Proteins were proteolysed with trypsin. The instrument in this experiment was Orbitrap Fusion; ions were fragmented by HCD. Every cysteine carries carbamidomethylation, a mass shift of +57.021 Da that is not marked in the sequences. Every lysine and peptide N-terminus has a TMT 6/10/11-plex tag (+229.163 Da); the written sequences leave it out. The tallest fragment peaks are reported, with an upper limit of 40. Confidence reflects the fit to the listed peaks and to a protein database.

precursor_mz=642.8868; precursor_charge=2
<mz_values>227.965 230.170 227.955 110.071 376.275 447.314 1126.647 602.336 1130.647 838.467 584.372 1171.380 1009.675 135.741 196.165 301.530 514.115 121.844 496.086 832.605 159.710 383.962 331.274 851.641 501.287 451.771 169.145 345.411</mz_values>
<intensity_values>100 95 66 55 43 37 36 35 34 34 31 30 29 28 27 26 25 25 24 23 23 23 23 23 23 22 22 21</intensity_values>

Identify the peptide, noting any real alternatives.
EAATVHAK [firm, 98%]

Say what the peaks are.
immonium H = 110.07, intact tag = 230.17, y1 = 376.28, y2 = 447.31, b3 = 501.29, y3 = 584.37, b4 = 602.34, b6 = 838.47

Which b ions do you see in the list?
b3, b4 and b6.

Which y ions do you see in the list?
y1, y2 and y3.

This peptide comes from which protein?
LD15904p (pzg, Q9VP57), residues 401 to 408.